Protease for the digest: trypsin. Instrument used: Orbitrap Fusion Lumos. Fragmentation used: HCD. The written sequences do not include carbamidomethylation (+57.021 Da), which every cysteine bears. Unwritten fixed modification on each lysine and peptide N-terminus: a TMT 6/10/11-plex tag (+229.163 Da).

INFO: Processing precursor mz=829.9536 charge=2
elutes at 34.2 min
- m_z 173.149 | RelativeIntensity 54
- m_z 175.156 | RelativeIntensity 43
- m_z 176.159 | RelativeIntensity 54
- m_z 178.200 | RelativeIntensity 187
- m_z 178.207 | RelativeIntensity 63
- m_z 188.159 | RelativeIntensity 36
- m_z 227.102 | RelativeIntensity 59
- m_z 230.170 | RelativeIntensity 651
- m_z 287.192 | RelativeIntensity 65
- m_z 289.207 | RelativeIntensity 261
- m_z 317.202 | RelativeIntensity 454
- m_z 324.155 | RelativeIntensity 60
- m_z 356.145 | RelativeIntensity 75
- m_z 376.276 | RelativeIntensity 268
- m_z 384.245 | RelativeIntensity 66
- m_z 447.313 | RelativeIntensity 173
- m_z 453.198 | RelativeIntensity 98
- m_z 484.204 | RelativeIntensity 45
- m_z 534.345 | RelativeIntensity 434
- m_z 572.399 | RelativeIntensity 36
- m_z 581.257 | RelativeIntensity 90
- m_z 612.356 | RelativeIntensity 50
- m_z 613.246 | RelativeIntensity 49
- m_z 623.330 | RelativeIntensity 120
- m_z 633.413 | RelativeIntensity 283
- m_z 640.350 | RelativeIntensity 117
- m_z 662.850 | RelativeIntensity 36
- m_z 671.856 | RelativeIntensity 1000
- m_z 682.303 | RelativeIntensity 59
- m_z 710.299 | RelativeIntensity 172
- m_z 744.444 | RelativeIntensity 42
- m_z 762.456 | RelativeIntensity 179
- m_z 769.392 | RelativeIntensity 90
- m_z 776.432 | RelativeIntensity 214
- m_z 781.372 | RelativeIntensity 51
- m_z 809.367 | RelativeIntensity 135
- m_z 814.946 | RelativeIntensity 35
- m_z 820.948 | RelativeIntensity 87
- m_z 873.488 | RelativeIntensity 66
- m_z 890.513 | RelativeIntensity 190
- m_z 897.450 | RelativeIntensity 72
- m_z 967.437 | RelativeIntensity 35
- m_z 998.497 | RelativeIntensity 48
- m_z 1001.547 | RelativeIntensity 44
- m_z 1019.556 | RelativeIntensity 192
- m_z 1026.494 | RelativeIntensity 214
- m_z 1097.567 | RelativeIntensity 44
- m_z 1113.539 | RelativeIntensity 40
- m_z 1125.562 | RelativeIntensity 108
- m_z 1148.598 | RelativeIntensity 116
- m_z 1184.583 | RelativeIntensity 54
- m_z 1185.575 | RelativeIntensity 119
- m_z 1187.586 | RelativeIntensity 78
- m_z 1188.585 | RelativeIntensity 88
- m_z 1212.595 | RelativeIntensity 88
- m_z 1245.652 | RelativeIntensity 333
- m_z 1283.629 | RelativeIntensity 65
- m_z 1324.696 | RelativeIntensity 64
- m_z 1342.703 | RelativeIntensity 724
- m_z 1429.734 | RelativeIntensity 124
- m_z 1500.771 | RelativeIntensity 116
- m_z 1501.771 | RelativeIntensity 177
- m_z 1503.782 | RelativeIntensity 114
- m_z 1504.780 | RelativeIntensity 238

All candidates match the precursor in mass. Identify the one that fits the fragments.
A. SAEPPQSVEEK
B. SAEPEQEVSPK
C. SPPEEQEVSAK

Answer: C
Matched b and y ion counts: 5 for A, 5 for B and 20 for C.

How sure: 0.99
Peak annotations:
| m/z | ion |
|---|---|
| 671.856 | y10(2+) |
| 1342.703 | y10 |
| 230.170 | tag ion |
| 317.202 | b1 |
| 534.345 | y3 |
| 1245.652 | y9 |
| 633.413 | y4 |
| 376.276 | y1 |
| 289.207 | a1 |
| 1026.494 | b7 |
| 1019.556 | y7 |
| 890.513 | y6 |
| 762.456 | y5 |
| 447.313 | y2 |
| 710.299 | int PPEEQE |
| 623.330 | y9(2+) |
| 640.350 | b4 |
| 1148.598 | y8 |
| 1125.562 | b8 |
| 453.198 | int PPEE |
| 581.257 | int PPEEQ |
| 769.392 | b5 |
| 1212.595 | b9 |
| 820.948 | parent-H2O(2+) |
| 356.145 | int PEE |
| 897.450 | b6 |
| 873.488 | y6-NH3 |
| 1283.629 | b10 |
| 1324.696 | y10-H2O |
| 324.155 | int PPE |
| 227.102 | int PE |
| 612.356 | a4 |
| 613.246 | int PEEQE |
| 998.497 | a7 |
| 484.204 | int PEEQ |
| 1001.547 | y7-H2O |
| 1097.567 | a8 |
| 744.444 | y5-H2O |
| 662.850 | y10-H2O(2+) |